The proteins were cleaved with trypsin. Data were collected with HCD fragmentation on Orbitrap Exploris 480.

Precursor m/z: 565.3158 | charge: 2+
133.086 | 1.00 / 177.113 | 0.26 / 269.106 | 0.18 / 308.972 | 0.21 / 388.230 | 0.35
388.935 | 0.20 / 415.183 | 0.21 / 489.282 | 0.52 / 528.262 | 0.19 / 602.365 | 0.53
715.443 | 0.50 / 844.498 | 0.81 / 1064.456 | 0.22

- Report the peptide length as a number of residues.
  The peptide has 11 residues.

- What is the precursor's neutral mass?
  Subtract 1.00728 from the m/z and multiply the result by 2: 1128.617 Da.

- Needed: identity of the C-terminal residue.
  R, that is, arginine.

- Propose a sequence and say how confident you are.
  DGIELITGVGR (near certain)

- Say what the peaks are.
  388.230 = y4; 415.183 = b4; 489.282 = y5; 528.262 = b5; 602.365 = y6; 715.443 = y7; 844.498 = y8

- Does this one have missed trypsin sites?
  No, none.

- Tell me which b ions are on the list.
  b4 and b5.